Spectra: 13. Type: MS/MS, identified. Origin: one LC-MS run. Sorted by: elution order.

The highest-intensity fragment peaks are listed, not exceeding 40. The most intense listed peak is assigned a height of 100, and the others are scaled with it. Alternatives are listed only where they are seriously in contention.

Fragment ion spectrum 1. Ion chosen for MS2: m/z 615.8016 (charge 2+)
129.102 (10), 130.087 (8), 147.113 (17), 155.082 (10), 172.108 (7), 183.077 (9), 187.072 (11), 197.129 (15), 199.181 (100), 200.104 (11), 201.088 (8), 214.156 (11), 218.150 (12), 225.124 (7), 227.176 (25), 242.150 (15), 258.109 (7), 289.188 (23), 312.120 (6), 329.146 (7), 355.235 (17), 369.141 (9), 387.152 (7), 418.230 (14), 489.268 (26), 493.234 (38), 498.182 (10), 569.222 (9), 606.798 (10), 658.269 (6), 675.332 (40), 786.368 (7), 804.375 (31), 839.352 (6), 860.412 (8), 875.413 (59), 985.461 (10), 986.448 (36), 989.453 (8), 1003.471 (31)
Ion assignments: 147.113 y1 +K | 860.412 y7 | 989.453 y8 +E | 242.150 b2 +QL | 129.102 y1-H2O | 130.087 y1-NH3 | 225.124 b2-NH3 | 839.352 b7-H2O | 214.156 a2 | 606.798 parent-H2O++
Peptide candidates:
  QLEDEQNNLK: 90%
Molecular formula: C50H83N15O21; Bond coverage: 3 of 9; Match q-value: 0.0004; Observed mass: 1229.589 Da
Apparently also in the isolation window: IIQAEGEAEAAK [z=2] - 218.150 y2 | 227.176 b2 | 289.188 y3 | 355.235 b3 | 418.230 y4 | 489.268 y5 | 675.332 y7 | 804.375 y8 | 875.413 y9 | 1003.471 y10

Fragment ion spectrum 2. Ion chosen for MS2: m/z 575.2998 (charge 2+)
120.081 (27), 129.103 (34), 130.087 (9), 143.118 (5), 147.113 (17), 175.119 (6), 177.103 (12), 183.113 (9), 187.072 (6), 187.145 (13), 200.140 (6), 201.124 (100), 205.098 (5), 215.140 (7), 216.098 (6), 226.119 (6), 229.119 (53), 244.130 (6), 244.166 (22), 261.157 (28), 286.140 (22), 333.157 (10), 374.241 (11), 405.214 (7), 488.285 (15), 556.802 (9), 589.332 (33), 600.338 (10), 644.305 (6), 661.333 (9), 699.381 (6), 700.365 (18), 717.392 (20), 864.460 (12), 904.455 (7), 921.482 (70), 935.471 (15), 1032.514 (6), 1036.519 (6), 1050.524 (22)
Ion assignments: 147.113 y1 +K | 261.157 y2 +N | 374.241 y3 +I | 488.285 y4 +N | 589.332 y5 +T | 717.392 y6 +Q | 864.460 y7 +F | 921.482 y8 +G | 1050.524 y9 +E | 229.119 b2 +VE | 286.140 b3 +G | 129.103 y1-H2O | 130.087 y1-NH3 | 244.130 y2-NH3 | 699.381 y6-H2O | 700.365 y6-NH3 | 904.455 y8-NH3 | 1032.514 y9-H2O | 644.305 b6-H2O | 201.124 a2 | 177.103 internal GF-CO | 187.072 internal EG | 205.098 internal GF | 216.098 internal TN | 333.157 internal GFQ | 120.081 Imm-F
Peptide candidates:
  VEGFQTNINK: 99%
Molecular formula: C50H80N14O17; Bond coverage: 9 of 9; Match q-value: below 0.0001; Observed mass: 1148.585 Da

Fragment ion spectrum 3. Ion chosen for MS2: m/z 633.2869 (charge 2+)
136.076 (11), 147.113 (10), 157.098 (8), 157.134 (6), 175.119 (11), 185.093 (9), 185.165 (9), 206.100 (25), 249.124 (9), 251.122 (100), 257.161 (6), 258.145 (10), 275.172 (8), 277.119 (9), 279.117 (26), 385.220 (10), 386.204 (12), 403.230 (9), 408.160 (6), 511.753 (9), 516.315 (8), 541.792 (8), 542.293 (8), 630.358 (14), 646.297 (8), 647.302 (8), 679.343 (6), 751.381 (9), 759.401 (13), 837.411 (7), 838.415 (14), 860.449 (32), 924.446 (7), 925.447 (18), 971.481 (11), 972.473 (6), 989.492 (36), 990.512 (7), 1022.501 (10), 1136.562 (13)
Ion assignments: 175.119 y1 +R | 403.230 y3 +VE | 679.343 y5 +EF | 837.411 y7 +SA | 924.446 y8 +S | 385.220 y3-H2O | 386.204 y3-NH3
Peptide candidates:
  EDPSSAEFVER: 90%
Molecular formula: C53H80N14O22; Bond coverage: 5 of 10; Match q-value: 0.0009; Observed mass: 1264.559 Da

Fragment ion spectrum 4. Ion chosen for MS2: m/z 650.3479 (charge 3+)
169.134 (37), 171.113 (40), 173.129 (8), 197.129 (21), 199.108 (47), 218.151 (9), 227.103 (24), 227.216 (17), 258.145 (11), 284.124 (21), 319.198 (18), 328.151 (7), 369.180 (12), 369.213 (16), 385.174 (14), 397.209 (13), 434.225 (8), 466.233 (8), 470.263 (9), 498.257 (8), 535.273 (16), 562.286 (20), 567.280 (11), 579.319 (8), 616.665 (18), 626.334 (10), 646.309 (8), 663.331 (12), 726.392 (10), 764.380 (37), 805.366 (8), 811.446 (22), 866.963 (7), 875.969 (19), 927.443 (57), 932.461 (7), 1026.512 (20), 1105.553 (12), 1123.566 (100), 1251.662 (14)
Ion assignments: 218.151 y2 +AK | 319.198 y3 +T | 434.225 y4 +D | 535.273 y5 +T | 663.331 y6 +Q | 764.380 y7 +T | 927.443 y8 +Y | 1026.512 y9 +V | 1123.566 y10 +P | 562.286 y10++ | 1251.662 y11 +K | 626.334 y11++ | 726.392 y13++ +SI | 811.446 y15++ +GI | 875.969 y16++ +E | 616.665 y17+++ +P | 199.108 b2 +TP | 328.151 b3 +E | 385.174 b4 +G | 498.257 b5 +I | 646.309 y6-NH3 | 1105.553 y10-H2O | 866.963 y16-H2O++ | 567.280 b6-H2O | 171.113 a2 | 470.263 a5 | 169.134 internal PV-CO | 197.129 internal PV | 227.103 internal PE | 258.145 internal GIS | 284.124 internal PEG | 397.209 internal PEGI
Peptide candidates:
  TPEGISIKPVYTQTDTAK: 99%
Molecular formula: C86H141N21O30; Bond coverage: 15 of 17; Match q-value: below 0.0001; Observed mass: 1948.022 Da

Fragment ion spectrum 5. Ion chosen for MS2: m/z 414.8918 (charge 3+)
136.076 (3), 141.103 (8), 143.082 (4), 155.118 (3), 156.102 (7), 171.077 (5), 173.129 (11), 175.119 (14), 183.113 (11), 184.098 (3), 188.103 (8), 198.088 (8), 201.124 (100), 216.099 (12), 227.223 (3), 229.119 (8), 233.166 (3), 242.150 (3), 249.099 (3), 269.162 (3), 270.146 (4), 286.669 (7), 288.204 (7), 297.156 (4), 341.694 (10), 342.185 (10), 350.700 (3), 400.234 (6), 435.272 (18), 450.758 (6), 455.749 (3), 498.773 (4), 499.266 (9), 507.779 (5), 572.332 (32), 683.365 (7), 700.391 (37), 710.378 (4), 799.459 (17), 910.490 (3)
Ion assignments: 175.119 y1 +R | 288.204 y2 +L | 435.272 y3 +F | 572.332 y4 +H | 286.669 y4++ | 700.391 y5 +Q | 350.700 y5++ | 799.459 y6 +V | 400.234 y6++ | 450.758 y7++ +T | 507.779 y8++ +N | 229.119 b2 +DL | 683.365 y5-NH3 | 342.185 y5-NH3++ | 498.773 y8-H2O++ | 499.266 y8-NH3++ | 201.124 a2 | 188.103 internal NT-CO | 198.088 internal NT-H2O | 216.099 internal NT
Peptide candidates:
  DLNTVQHFLR: 99%
Molecular formula: C55H87N17O16; Bond coverage: 8 of 9; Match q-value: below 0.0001; Observed mass: 1241.654 Da

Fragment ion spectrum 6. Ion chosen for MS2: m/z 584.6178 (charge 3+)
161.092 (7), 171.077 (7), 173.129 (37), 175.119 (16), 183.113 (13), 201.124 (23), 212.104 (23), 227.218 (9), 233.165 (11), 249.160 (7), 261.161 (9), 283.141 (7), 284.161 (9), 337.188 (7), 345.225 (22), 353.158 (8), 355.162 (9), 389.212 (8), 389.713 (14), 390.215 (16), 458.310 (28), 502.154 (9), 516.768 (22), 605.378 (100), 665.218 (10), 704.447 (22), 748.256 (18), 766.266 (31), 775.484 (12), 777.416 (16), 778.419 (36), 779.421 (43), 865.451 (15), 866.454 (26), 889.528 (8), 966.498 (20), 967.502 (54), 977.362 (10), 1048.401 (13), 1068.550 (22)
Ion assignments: 175.119 y1 +R | 345.225 y3 +VA | 458.310 y4 +I | 605.378 y5 +F | 704.447 y6 +V | 775.484 y7 +A | 889.528 y8 +N | 353.158 b3 +NTH | 502.154 b4 +C[+45.9877] | 665.218 b5 +Y | 766.266 b6 +T | 977.362 b8 +PN | 1048.401 b9 +A | 748.256 b6-H2O | 283.141 internal PNA
Peptide candidates:
  NTHC[+45.9877]YTPNAVFIVAR: 90%
Observed mass: 1750.832 Da

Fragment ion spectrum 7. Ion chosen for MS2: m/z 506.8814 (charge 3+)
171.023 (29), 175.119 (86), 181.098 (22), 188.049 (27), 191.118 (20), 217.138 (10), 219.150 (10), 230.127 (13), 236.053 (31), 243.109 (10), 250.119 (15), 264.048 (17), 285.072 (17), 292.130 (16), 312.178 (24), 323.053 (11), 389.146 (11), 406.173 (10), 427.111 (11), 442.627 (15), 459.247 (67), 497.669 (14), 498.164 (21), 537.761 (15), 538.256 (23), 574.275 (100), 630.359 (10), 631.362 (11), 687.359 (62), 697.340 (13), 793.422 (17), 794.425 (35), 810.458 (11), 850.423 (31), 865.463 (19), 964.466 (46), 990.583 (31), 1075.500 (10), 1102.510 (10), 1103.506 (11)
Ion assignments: 175.119 y1 +R | 312.178 y2 +H | 459.247 y3 +F | 230.127 y3++ | 574.275 y4 +D | 687.359 y5 +L | 850.423 y6 +Y | 964.466 y7 +N | 264.048 b2 +NC[+45.9877] | 427.111 b3 +Y | 1075.500 y8-NH3 | 537.761 y8-H2O++ | 538.256 y8-NH3++ | 236.053 a2 | 243.109 internal QN | 292.130 internal YQ | 406.173 internal YQN
Peptide candidates:
  NC[+45.9877]YQNYLDFHR: 90%
Observed mass: 1517.622 Da

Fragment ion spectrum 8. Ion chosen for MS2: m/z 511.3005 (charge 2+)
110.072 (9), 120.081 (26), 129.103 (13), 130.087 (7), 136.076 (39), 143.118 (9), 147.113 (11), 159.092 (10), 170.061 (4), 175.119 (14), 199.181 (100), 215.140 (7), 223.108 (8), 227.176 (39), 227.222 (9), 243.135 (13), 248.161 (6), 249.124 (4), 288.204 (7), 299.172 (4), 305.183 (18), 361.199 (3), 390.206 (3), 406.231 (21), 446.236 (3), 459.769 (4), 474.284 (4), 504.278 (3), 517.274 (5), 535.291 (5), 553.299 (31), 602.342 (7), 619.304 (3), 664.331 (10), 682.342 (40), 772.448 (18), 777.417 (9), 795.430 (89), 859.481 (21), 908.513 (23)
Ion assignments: 147.113 y1 +K | 248.161 y2 +T | 305.183 y3 +G | 406.231 y4 +T | 553.299 y5 +F | 682.342 y6 +E | 795.430 y7 +L | 908.513 y8 +L | 227.176 b2 +LL | 129.103 y1-H2O | 130.087 y1-NH3 | 535.291 y5-H2O | 664.331 y6-H2O | 777.417 y7-H2O | 199.181 a2 | 215.140 internal LE-CO | 243.135 internal LE | 249.124 internal FT | 390.206 internal LEF | 120.081 Imm-F
Peptide candidates:
  LLLEFTGTK: 99%
Molecular formula: C48H80N10O14; Bond coverage: 8 of 8; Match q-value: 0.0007; Observed mass: 1020.586 Da
Apparently also in the isolation window: YSGLQIWR [z=2] - 175.119 y1 | 361.199 y2 | 474.284 y3 | 602.342 y4 | 772.448 y6 | 859.481 y7

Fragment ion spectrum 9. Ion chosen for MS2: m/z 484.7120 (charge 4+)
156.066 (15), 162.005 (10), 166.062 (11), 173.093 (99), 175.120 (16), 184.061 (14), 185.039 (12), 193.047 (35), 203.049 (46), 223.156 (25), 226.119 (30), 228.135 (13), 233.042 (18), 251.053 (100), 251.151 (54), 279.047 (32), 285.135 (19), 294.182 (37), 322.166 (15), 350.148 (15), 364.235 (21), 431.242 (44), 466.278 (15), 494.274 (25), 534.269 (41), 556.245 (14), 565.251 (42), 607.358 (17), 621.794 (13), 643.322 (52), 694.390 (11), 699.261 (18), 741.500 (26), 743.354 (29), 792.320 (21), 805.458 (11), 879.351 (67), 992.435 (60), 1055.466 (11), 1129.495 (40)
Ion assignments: 294.182 y2 +FK | 431.242 y3 +H | 643.322 y5 +PD | 322.166 y5++ | 792.320 y6 +C[+45.9877] | 879.351 y7 +S | 992.435 y8 +L | 1129.495 y9 +H | 565.251 y9++ | 621.794 y10++ +L | 743.354 y13++ +GSV | 173.093 b2 +TA | 556.245 y9-H2O++ | 223.156 internal LH-CO | 251.053 internal C[+45.9877]E-CO | 251.151 internal LH | 279.047 internal C[+45.9877]E | 285.135 internal HF | 350.148 internal PDH | 364.235 internal LHL
Peptide candidates:
  TAC[+45.9877]EGSVLHLSC[+45.9877]PDHFK: 90%
Observed mass: 1934.819 Da

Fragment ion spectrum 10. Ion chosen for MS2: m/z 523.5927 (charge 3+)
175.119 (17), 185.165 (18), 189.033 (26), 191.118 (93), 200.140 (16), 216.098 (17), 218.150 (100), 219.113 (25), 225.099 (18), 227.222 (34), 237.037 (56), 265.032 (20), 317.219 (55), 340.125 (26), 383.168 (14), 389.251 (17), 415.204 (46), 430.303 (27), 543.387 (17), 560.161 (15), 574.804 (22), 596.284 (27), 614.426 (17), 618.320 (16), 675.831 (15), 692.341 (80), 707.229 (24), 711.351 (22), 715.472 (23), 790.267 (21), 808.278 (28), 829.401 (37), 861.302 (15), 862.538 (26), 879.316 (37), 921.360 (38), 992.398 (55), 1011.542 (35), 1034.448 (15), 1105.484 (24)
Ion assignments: 218.150 y2 +AK | 317.219 y3 +V | 430.303 y4 +I | 543.387 y5 +L | 614.426 y6 +A | 715.472 y7 +T | 862.538 y8 +F | 1011.542 y9 +C[+45.9877] | 574.804 y10++ +H | 618.320 y11++ +S | 675.831 y12++ +D | 711.351 y13++ +A | 219.113 b2 +FA | 707.229 b6 | 200.140 y2-H2O | 191.118 a2 | 225.099 internal SH | 340.125 internal DSH
Peptide candidates:
  FADSHC[+45.9877]FTALIVAK: 90%
Observed mass: 1567.756 Da

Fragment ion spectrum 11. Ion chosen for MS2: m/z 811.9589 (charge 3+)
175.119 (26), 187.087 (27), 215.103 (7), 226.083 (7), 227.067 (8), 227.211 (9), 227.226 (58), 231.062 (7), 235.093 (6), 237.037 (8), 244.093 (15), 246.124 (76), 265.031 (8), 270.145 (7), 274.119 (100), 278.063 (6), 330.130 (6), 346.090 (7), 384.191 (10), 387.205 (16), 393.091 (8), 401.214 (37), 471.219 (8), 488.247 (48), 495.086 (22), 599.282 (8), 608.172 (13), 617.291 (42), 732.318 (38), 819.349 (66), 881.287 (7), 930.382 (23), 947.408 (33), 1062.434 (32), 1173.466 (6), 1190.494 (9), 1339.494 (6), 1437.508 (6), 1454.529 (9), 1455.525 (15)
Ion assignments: 175.119 y1 +R | 401.214 y3 +PE | 488.247 y4 +S | 617.291 y5 +E | 732.318 y6 +D | 819.349 y7 +S | 947.408 y8 +Q | 1062.434 y9 +D | 1190.494 y10 +Q | 1339.494 y11 +C[+45.9877] | 1454.529 y12 +D | 274.119 b2 +SW | 387.205 b3 +L | 881.287 b7 | 384.191 y3-NH3 | 471.219 y4-NH3 | 599.282 y5-H2O | 930.382 y8-NH3 | 1173.466 y10-NH3 | 246.124 a2 | 215.103 internal DV | 231.062 internal DD | 237.037 internal C[+45.9877]D-CO | 244.093 internal QD | 265.031 internal C[+45.9877]D | 278.063 internal C[+45.9877]Q | 330.130 internal DDV | 346.090 internal DDD | 393.091 internal DC[+45.9877]Q | 495.086 internal C[+45.9877]DDD | 1455.525 y12 13C
Peptide candidates:
  SWLC[+45.9877]DDDVDC[+45.9877]QDQSDESPER: 90%
Observed mass: 2432.855 Da

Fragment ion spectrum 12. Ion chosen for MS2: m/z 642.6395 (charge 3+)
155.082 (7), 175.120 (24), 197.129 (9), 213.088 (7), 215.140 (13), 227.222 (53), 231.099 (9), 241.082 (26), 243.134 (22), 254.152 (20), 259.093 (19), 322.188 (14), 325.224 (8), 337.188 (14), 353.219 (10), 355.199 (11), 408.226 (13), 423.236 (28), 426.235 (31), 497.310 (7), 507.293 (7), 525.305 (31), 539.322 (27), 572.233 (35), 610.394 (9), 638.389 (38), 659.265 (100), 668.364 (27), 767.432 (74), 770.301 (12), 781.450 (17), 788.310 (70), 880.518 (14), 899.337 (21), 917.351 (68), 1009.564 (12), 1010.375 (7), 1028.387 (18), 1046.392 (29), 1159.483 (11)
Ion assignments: 175.120 y1 +R | 322.188 y2 +F | 423.236 y3 +T | 572.233 y4 +C[+45.9877] | 659.265 y5 +S | 788.310 y6 +E | 917.351 y7 +E | 1046.392 y8 +E | 1159.483 y9 +L | 197.129 b2 +VP | 254.152 b3 +G | 353.219 b4 +V | 525.305 b6 +TA | 638.389 b7 +I | 767.432 b8 +E | 880.518 b9 +L | 1009.564 b10 +E | 770.301 y6-H2O | 899.337 y7-H2O | 1028.387 y8-H2O | 507.293 b6-H2O | 325.224 a4 | 497.310 a6 | 610.394 a7 | 155.082 internal PG | 215.140 internal IE-CO | 231.099 internal EE-CO | 241.082 internal EE-H2O | 243.134 internal IE | 259.093 internal EE | 355.199 internal PGVT | 426.235 internal PGVTA | 539.322 internal PGVTAI
Peptide candidates:
  VPGVTAIELEEESC[+45.9877]TFR: 90%
Observed mass: 1924.897 Da

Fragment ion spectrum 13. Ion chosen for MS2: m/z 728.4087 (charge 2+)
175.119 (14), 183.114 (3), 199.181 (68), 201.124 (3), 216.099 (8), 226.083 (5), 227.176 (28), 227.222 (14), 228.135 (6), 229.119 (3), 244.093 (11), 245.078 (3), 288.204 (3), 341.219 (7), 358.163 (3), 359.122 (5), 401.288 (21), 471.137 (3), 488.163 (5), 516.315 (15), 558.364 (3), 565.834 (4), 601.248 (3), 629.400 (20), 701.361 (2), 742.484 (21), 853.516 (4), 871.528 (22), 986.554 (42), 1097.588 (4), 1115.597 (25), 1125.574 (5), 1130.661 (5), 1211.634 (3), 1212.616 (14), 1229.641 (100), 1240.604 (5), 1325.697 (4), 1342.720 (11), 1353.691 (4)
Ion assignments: 175.119 y1 +R | 288.204 y2 +I | 401.288 y3 +L | 516.315 y4 +D | 629.400 y5 +L | 742.484 y6 +L | 871.528 y7 +E | 986.554 y8 +D | 1115.597 y9 +E | 1229.641 y10 +N | 1342.720 y11 +I | 227.176 b2 +II | 341.219 b3 +N | 853.516 y7-H2O | 1097.588 y9-H2O | 1211.634 y10-H2O | 1212.616 y10-NH3 | 1325.697 y11-NH3 | 199.181 a2 | 201.124 internal LD-CO | 216.099 internal NE-CO | 226.083 internal NE-H2O | 228.135 internal IN | 229.119 internal LD | 244.093 internal NE | 245.078 internal ED | 358.163 internal DEL | 359.122 internal NED | 488.163 internal NEDE
Peptide candidates:
  IINEDELLDLIR: 99%
Molecular formula: C64H110N16O22; Bond coverage: 11 of 11; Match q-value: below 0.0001; Observed mass: 1454.803 Da

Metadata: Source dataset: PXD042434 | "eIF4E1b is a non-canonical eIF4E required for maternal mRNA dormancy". In terms of species, the sample is from Danio rerio. The study asks how the germline-specific cap-binding protein eIF4E1b stores and represses maternal mRNAs in zebrafish. Interaction partners were identified by anti-GFP immunoprecipitation with mass spectrometry from oocytes and embryos expressing GFP-tagged eIF4E1b or eIF4E1c, with wild-type lysates as bead controls. TMT proteomics of embryo stages and proteomics of mutant gonads were also performed. The peptides result from digestion with trypsin. Fragmentation = HCD.